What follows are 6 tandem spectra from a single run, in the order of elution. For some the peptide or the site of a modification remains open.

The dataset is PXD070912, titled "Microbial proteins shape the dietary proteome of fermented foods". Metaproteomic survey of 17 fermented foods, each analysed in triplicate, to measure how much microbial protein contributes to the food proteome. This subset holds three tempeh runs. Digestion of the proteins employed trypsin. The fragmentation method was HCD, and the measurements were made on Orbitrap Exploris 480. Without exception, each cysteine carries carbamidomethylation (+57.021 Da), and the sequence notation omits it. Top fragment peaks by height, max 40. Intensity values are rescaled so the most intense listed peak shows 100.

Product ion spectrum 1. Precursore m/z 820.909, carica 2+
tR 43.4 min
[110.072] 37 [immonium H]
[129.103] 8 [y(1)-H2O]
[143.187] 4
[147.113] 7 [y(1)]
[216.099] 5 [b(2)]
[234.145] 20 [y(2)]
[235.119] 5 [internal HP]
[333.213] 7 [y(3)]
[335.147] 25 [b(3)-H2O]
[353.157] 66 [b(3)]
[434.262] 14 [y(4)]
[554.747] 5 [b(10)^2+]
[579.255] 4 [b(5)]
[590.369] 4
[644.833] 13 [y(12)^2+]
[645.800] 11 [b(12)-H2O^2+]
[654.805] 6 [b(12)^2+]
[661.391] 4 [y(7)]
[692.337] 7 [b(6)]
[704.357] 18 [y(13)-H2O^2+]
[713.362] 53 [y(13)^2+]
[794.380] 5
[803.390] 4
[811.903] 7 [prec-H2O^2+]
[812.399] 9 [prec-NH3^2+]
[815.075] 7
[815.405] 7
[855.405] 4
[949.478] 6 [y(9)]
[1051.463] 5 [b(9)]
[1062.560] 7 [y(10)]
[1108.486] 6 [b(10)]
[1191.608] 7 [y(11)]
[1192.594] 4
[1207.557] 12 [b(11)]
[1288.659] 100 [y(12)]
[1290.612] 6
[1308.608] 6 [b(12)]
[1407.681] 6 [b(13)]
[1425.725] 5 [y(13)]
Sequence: SQHPELQCAGVTVSK (confidence 99%)
Modifications: only the fixed ones; Explained intensity: 92%; Measured neutral mass: 1639.803 Da; Specificity: one end was not made by the enzyme

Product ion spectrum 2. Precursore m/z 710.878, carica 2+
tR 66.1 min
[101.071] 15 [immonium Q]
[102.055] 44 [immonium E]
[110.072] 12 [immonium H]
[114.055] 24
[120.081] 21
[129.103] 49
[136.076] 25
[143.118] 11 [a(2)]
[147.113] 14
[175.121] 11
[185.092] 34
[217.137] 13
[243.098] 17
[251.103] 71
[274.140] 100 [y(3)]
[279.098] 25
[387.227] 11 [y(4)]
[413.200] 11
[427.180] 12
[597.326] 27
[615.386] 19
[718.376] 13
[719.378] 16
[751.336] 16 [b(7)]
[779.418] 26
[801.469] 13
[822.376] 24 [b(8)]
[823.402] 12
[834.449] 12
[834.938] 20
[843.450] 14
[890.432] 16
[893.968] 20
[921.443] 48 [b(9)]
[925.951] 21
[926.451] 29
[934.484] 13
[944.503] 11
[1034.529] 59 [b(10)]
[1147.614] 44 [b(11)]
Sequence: AVDAQHEAVILPSA (confidence 90%)
Modifications: none; Explained intensity: 39%; Measured neutral mass: 1419.741 Da; Specificity: one end was not made by the enzyme

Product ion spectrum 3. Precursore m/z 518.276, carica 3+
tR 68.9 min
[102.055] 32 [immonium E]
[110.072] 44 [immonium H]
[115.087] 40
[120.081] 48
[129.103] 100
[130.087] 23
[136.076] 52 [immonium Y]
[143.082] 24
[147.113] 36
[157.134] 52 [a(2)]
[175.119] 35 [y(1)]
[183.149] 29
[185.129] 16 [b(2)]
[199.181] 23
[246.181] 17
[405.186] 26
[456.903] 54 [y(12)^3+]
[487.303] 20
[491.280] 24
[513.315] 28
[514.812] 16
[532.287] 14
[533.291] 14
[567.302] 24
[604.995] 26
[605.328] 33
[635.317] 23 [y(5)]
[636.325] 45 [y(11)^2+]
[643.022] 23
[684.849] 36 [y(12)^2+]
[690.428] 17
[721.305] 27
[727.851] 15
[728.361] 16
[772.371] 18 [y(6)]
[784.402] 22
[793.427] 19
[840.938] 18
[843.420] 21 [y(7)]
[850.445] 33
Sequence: AIPSEVLAHSYN(-nh3)LR (confidence 35%); or anything else (confidence 65%)
Measured neutral mass: 1551.806 Da

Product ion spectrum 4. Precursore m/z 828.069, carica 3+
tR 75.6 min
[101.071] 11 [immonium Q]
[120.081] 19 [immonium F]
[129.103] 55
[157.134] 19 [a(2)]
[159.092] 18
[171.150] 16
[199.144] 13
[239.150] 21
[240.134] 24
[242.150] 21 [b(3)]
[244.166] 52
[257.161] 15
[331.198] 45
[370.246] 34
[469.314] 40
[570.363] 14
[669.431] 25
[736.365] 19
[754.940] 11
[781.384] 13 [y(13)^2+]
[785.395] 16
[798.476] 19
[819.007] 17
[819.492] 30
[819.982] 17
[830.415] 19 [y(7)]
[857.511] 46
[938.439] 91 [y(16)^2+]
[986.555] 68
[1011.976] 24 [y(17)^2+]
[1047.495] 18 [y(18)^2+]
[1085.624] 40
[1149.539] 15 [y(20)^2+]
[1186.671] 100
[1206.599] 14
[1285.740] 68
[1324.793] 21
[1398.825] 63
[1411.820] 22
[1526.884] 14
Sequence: AIGFAFPGCPETFEKPQQQSSR (confidence 90%)
Modifications: only the fixed ones; Explained intensity: 21%; Measured neutral mass: 2481.185 Da; Specificity: one end was not made by the enzyme

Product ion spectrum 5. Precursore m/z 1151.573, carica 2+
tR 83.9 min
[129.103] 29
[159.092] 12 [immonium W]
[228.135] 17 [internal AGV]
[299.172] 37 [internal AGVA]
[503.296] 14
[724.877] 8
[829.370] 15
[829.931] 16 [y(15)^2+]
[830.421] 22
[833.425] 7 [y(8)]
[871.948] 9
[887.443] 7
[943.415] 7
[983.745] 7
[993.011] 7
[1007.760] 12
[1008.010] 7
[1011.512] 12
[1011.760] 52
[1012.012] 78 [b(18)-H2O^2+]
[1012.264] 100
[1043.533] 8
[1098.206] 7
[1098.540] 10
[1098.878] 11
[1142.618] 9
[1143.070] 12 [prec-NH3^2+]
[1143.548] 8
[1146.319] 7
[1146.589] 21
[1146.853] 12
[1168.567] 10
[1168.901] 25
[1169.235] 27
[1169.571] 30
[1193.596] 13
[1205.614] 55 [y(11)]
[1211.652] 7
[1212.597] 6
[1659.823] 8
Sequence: IETWNPNNKPFQCAGVALSR (confidence 60%); or anything else (confidence 40%)
Measured neutral mass: 2301.131 Da

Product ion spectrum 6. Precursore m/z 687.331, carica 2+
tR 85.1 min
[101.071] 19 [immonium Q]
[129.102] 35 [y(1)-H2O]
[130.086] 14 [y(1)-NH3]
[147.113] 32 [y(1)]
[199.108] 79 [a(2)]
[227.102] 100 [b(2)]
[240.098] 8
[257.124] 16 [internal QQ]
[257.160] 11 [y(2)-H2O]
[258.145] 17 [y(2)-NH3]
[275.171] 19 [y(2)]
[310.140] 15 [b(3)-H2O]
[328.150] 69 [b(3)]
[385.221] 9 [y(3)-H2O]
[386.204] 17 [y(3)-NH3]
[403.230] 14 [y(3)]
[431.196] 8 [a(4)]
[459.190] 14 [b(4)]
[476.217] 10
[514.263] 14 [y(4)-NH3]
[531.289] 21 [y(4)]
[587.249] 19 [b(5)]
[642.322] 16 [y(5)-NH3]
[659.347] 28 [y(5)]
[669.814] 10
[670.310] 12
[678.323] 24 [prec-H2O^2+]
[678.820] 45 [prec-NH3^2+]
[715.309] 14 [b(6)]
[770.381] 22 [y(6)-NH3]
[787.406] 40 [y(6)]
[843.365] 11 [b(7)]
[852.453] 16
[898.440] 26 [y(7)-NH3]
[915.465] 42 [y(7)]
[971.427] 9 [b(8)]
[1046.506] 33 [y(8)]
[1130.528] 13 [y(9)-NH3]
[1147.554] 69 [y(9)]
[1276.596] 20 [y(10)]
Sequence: PETMQQQQQQK (confidence 99%)
Modifications: none; Explained intensity: 94%; Measured neutral mass: 1372.647 Da; Specificity: one end was not made by the enzyme